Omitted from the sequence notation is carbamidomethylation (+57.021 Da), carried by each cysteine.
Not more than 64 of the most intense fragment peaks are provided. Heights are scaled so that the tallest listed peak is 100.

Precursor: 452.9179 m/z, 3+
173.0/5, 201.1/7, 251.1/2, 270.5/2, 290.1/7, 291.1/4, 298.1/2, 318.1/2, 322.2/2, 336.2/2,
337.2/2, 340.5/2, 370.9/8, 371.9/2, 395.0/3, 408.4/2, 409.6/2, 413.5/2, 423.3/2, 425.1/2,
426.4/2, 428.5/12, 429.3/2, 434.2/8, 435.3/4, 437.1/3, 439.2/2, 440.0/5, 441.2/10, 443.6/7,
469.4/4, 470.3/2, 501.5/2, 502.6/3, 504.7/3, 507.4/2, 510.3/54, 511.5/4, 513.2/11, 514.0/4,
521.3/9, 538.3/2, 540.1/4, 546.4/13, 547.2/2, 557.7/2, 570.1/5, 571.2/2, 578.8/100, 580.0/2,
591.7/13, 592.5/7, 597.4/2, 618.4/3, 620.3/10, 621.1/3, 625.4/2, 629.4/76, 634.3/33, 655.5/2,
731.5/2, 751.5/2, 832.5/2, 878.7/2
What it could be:
1. VTDYFINHIVK(+8), probability 99%
Mods: a heavy SILAC label on K11
Calculated mass: 1355.7329 Da
Precursor mass error: -0.7 ppm
Matched intensity: 42%
Cleavages seen: 6 of 10
Organism: Staphylococcus aureus
Assigned peaks:
* 201.1 = b2
* 440.0 = y7(2+)
* 521.3 = y8(2+)
* 578.8 = y9(2+)
* 618.4 = y5
* 620.3 = y10-H2O(2+)
* 629.4 = y10(2+)
* 731.5 = y6

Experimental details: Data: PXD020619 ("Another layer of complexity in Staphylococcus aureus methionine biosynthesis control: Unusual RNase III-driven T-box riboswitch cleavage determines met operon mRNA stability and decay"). The analysed material came from Staphylococcus aureus subsp. aureus str. Newman. enzyme=trypsin. Fragmentation = CID. Fragment tolerance: 0.5 m/z.